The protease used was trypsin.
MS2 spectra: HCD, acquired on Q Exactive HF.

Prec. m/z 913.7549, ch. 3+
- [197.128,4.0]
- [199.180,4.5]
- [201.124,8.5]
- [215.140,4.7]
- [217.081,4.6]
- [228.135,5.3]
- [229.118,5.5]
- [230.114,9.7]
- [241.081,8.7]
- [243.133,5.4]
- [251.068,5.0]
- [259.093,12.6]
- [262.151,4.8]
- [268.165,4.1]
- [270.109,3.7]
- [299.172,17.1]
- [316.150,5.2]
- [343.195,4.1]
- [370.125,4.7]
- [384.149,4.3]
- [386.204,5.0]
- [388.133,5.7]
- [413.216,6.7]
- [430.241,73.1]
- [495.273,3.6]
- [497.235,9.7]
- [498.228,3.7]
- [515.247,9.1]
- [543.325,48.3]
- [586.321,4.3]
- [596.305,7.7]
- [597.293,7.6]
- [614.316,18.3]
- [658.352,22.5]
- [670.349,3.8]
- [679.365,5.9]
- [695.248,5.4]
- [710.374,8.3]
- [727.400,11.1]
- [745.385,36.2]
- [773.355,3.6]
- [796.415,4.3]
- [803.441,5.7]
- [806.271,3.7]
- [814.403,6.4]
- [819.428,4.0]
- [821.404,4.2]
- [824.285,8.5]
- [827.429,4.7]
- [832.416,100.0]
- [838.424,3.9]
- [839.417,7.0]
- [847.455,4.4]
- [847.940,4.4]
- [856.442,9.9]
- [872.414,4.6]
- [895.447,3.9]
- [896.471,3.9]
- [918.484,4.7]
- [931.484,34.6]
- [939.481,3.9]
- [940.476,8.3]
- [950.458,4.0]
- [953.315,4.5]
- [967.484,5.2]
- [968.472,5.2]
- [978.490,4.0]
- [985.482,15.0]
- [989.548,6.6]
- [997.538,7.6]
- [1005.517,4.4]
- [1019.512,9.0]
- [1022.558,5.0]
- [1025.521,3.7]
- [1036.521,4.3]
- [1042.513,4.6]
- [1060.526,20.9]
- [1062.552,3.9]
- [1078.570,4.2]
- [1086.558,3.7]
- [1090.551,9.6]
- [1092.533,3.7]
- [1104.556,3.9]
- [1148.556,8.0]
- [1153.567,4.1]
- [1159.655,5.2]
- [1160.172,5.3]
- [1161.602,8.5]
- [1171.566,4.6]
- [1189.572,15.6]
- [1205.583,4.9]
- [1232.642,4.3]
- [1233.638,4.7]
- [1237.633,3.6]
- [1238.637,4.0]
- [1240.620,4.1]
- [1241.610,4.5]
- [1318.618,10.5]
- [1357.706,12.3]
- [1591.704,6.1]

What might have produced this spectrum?
NALSEVLEEYGSEEEEVSSDLPASR
Assignment confidence: almost certain, 99%

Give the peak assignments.
201.124 -> int LS, 215.140 -> int LE-CO, 217.081 -> int SE, 229.118 -> int EV, 241.081 -> int EE-H2O, 243.133 -> int LE, 259.093 -> int EE, 262.151 -> y(2), 299.172 -> b(3), 316.150 -> int SEV, 370.125 -> int EEE-H2O, 386.204 -> b(4), 388.133 -> int EEE, 413.216 -> y(4)-NH3, 430.241 -> y(4), 497.235 -> b(5)-H2O, 515.247 -> b(5), 543.325 -> y(5), 586.321 -> a(6), 596.305 -> b(6)-H2O, 597.293 -> b(6)-NH3, 614.316 -> b(6), 658.352 -> y(6), 710.374 -> b(7)-NH3, 727.400 -> b(7), 745.385 -> y(7), 814.403 -> y(8)-H2O, 832.416 -> y(8), 838.424 -> b(8)-H2O, 839.417 -> b(8)-NH3, 856.442 -> b(8), 931.484 -> y(9), 985.482 -> b(9), 1042.513 -> y(10)-H2O, 1060.526 -> y(10), 1148.556 -> b(10), 1171.566 -> y(11)-H2O, 1189.572 -> y(11), 1318.618 -> y(12), 1591.704 -> y(15)